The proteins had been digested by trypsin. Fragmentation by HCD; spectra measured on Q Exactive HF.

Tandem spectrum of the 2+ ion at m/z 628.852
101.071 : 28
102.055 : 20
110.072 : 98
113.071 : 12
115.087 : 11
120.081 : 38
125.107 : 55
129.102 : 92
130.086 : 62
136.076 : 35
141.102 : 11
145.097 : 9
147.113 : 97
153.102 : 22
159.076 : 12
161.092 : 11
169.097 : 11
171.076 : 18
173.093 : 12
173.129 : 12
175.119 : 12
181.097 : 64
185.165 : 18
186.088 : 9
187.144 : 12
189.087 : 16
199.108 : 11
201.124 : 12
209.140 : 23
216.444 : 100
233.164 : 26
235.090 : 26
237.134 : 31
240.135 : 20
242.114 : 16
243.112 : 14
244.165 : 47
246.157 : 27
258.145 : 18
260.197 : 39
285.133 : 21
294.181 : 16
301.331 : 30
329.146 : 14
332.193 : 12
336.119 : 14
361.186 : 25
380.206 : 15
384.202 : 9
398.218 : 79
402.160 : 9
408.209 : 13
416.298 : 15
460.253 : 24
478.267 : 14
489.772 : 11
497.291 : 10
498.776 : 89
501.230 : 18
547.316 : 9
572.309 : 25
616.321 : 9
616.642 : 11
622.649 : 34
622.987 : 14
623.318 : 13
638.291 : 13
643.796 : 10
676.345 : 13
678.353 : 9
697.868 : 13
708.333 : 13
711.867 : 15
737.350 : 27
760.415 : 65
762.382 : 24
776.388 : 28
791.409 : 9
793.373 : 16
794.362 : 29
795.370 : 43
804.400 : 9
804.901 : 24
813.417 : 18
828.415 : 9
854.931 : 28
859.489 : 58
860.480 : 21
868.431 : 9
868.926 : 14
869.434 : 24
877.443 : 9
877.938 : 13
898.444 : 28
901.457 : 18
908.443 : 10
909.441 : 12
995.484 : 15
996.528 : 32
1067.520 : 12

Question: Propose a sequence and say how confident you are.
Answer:
  IFHVTDNAVIK: near certain, 99%

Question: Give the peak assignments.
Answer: 147.113 = y1, 260.197 = y2, 760.415 = y7, 859.489 = y8, 498.776 = y9++, 572.309 = y10++, 398.218 = b3, 497.291 = b4, 898.444 = b8, 129.102 = y1-H2O, 130.086 = y1-NH3, 489.772 = y9-H2O++, 380.206 = b3-H2O, 233.164 = a2, 384.202 = int FHV, 402.160 = int TDNA, 110.072 = immonium H, 120.081 = immonium F

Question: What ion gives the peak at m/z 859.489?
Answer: Identity of m/z 859.489: y8 - the last 8 residues (VTDNAVIK), charge 1+.

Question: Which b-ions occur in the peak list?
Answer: b3, b4 and b8.